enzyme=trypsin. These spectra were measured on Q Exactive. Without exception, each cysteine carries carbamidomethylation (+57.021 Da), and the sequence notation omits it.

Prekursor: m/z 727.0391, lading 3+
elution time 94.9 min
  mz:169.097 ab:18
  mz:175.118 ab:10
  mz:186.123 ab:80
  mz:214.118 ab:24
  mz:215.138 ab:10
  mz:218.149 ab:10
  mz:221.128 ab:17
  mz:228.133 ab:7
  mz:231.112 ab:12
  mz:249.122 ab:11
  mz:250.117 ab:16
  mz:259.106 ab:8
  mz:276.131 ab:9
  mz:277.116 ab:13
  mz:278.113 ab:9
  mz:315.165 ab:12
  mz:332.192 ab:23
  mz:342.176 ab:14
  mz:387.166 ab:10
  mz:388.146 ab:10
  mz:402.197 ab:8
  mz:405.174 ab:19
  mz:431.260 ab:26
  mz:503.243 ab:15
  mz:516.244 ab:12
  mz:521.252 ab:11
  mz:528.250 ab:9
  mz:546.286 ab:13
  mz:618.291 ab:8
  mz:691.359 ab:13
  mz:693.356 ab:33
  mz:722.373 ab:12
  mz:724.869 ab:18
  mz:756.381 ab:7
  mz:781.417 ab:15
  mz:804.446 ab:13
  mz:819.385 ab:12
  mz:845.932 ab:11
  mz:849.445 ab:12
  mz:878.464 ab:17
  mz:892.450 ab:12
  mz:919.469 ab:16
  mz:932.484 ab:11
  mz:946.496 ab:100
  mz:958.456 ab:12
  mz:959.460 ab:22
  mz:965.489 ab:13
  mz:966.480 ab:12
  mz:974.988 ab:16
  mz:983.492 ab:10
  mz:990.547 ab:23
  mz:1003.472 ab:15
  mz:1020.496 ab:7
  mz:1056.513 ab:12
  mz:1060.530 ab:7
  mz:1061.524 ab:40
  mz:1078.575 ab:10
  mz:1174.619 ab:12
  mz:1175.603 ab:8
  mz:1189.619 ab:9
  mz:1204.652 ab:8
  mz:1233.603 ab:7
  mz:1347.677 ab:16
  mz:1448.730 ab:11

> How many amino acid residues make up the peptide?
Its length is 20 residues.

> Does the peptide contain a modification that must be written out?
No modifications to list.

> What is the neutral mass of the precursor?
Mass (neutral) 2178.095 Da, computed as (m/z − 1.00728) × 3.

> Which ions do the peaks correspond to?
218.149 is y2+; 332.192 is y3+; 431.260 is y4+; 546.286 is y5+; 693.356 is y6+; 849.445 is y8+; 946.496 is y9+; 1061.524 is y10+; 1189.619 is y11+; 1347.677 is y13+; 1448.730 is y14+; 724.869 is y14++; 781.417 is y15++; 845.932 is y16++; 919.469 is y17++; 983.492 is y18++; 214.118 is b2+; 342.176 is b3+; 618.291 is b5+; 1233.603 is b11+; 315.165 is y3-NH3+; 974.988 is y18-NH3++; 186.123 is a2+; 215.138 is int IT; 228.133 is int VQ; 249.122 is int FE-CO; 259.106 is int FE-H2O; 276.131 is int QF; 277.116 is int FE; 387.166 is int QFE-H2O; 402.197 is int GTKD; 405.174 is int QFE; 516.244 is int PGVFD

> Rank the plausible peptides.
NVQFEITGTKDPGVFDVNAK
Assignment confidence: 99%